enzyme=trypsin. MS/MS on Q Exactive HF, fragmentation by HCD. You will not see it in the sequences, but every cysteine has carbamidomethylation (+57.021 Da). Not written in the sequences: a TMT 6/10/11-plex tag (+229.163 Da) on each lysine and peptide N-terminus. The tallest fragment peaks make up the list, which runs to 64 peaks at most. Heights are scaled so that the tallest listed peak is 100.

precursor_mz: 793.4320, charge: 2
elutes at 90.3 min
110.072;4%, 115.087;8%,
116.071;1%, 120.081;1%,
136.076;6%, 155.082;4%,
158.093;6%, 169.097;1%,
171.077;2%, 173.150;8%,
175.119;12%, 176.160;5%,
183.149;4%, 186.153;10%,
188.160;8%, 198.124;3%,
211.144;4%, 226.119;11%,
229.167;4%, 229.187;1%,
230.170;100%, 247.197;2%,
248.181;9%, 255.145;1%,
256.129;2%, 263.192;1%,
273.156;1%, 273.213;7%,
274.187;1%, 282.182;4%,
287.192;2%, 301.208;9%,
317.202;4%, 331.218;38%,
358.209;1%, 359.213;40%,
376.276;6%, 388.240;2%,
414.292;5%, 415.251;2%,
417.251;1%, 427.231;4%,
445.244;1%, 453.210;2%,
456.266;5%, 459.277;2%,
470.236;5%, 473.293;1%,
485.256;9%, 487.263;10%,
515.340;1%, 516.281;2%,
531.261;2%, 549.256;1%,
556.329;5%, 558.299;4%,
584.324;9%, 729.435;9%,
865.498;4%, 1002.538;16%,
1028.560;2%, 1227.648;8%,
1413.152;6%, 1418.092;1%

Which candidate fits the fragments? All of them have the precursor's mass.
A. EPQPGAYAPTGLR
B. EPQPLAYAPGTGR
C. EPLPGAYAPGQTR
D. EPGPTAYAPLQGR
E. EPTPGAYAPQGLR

Best fit: B
Matched b and y ions stand at 6 for A, 10 for B, 6 for C, 4 for D and 4 for E.

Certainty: 99%
Peak identities: y1 = 175.119, y5 = 487.263, y6 = 558.299, y10 = 1002.538, y12 = 1227.648, b1 = 359.213, b2 = 456.266, b3 = 584.324, b6 = 865.498, b7 = 1028.560, y1-NH3 = 158.093, y5-NH3 = 470.236, a1 = 331.218, a3 = 556.329, int(APG) = 226.119, int(PGT) = 256.129, int(PLA) = 282.182, int(PLAY) = 445.244, int(PLAYA) = 516.281, immonium Y = 136.076, cleaved tag = 230.170